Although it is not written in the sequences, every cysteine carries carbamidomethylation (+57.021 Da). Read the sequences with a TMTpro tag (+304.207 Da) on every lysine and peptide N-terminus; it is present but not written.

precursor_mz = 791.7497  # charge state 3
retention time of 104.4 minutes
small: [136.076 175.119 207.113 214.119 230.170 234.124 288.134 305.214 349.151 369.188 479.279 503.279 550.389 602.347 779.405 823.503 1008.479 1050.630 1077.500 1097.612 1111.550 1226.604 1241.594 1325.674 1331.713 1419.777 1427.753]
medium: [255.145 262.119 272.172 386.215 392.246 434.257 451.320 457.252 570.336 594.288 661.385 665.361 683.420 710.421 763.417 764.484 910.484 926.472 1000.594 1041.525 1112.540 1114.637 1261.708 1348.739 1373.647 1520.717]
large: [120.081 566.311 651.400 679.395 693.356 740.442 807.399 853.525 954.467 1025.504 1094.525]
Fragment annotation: y1 at 175.12 | y2 at 272.17 | y3 at 386.22 | y4 at 457.25 | y5 at 570.34 | y6 at 683.42 | y7 at 740.44 | y8 at 853.53 | y9 at 1000.59 | y10 at 1114.64 | y11 at 1261.71 | y12 at 1348.74 | y13 at 1419.78 | b1 at 434.26 | b2 at 594.29 | b3 at 693.36 | b4 at 807.40 | b5 at 954.47 | b6 at 1025.50 | b7 at 1112.54 | b9 at 1373.65 | b10 at 1520.72 | y2-NH3 at 255.15 | y3-NH3 at 369.19 | y10-NH3 at 1097.61 | y12-NH3 at 1331.71 | b6-NH3 at 1008.48 | b7-H2O at 1094.53 | b8-H2O at 1241.59 | a3 at 665.36 | a4 at 779.41 | a5 at 926.47 | internal VN at 214.12 | internal NF-CO at 234.12 | internal NF at 262.12 | internal SFN at 349.15 | F immonium at 120.08 | cleaved tag at 305.21
Top hit: ECVNFASFNFLGLLANPR
Chance of being right: 99%
Chemical formula: C102[13C]7H166N26[15N]2O29S
Precursor mass error: +0.0 ppm
Explained intensity: 66%
Bonds covered: 17 of 17
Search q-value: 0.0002
Order not fixed by the main ion series: none

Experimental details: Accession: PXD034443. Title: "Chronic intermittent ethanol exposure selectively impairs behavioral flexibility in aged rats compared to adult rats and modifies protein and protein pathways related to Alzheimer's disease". Source organism: Rattus norvegicus. The protease here was trypsin. The mass spectrometer was Q Exactive HF.